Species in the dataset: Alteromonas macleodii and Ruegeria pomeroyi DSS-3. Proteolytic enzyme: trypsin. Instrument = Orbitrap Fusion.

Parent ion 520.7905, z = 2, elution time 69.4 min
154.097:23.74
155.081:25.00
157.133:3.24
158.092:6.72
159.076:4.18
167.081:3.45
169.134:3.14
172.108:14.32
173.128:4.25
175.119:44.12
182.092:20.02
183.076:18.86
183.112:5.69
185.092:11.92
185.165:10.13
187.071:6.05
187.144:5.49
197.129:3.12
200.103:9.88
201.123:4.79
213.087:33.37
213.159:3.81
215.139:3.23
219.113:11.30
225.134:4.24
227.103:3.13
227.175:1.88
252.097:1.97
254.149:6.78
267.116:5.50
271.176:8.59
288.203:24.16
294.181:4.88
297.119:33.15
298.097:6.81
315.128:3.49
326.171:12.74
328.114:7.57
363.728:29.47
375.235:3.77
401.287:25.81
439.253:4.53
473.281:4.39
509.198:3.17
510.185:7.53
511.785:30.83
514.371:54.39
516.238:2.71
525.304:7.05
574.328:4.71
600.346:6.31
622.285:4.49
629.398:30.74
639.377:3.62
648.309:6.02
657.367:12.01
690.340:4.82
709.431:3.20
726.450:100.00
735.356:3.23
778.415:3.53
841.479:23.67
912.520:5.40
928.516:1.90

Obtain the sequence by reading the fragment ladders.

The precursor's neutral mass is 1039.566 Da, given m/z 520.7905 and charge 2+.

y series read C-terminus first; origin at water plus a proton (19.018):
y1 175.119: +156.101 = R
y2 288.203: +113.084 = L/I
y3 401.287: +113.084 = L/I
y4 514.371: +113.084 = L/I
y5 629.398: +115.027 = D
y6 726.450: +97.052 = P
y7 841.479: +115.029 = D
y8 912.520: +71.041 = A
Mass difference, last y ion to MH+: 128.05 = Q

b series, reading in from the N-terminus, initial value a proton (1.007):
b2 200.103: +199.096 = tentatively A + Q, order unknown
b3 315.128: +115.025 = D

The sequence assigned to this spectrum is QADPDLIIR, and its computed mass is 1039.566 Da. Telling L from I takes more than these masses.

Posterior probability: 99%
Fragment annotation:
- y6, 726.450
- y4, 514.371
- y1, 175.119
- int. DP, 213.087
- b3-18, 297.119
- precursor-18^2+, 511.785
- y5, 629.398
- y6^2+, 363.728
- y3, 401.287
- y2, 288.203
- y7, 841.479
- b2-18, 182.092
- b2-17, 183.076
- a2, 172.108
- int. PDL, 326.171
- int. DP-28, 185.092
- b2, 200.103
- y2-17, 271.176
- int. DPD, 328.114
- b5-17, 510.185
- y1-17, 158.092
- int. AD, 187.071
- y8, 912.520
- int. PDLI, 439.253
- b6-18, 622.285
- int. AD-28, 159.076
- b3, 315.128
- y6-17, 709.431
- b5-18, 509.198
- int. LI, 227.175